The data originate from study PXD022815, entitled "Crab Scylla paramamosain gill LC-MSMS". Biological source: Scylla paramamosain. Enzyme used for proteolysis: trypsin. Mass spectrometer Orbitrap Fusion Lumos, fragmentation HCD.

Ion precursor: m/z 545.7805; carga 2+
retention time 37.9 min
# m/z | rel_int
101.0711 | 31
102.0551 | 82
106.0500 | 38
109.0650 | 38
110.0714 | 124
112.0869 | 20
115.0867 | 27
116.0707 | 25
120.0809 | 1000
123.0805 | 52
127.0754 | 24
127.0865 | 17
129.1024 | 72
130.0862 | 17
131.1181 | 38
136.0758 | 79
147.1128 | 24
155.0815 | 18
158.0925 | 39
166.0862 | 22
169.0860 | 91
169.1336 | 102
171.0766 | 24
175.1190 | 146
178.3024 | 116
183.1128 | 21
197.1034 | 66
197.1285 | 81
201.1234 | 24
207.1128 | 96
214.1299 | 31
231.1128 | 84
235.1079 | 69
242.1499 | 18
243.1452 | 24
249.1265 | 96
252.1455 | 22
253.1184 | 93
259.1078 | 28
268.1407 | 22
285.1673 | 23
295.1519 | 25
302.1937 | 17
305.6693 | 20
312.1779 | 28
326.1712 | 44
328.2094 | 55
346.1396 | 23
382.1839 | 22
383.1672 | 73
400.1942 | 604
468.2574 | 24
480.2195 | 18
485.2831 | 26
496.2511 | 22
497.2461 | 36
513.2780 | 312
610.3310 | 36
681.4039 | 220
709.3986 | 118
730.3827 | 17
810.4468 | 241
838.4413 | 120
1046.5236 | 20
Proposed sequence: GRADIPVEFS - 99%
Chemical formula: C48H75N13O16; Matched intensity: 67%; Backbone bonds with an ion: 8 of 9; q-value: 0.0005; Protein match: Multiple epidermal growth factor-like domains protein 6 (O3P69_000417, A0AAW0UXF4); Location: 1853-1862; Organism: Scylla paramamosain; Order taken from the database: G1-R2
Interpreted peaks:
ion	m/z
imm(E)	102.0551
y1+	106.0500
imm(R-NH3)	112.0869
imm(F)	120.0809
internal PV-CO	169.1336
b2-NH3+	197.1034
internal PV	197.1285
b2+	214.1299
y2-H2O+	235.1079
y2+	253.1184
b3-NH3+	268.1407
b3+	285.1673
b6++	305.6693
internal DIP	326.1712
b4-H2O+	382.1839
b4-NH3+	383.1672
b4+	400.1942
a5+	485.2831
b5-NH3+	496.2511
b5+	513.2780
b6+	610.3310
a7+	681.4039
b7+	709.3986
a8+	810.4468
b8+	838.4413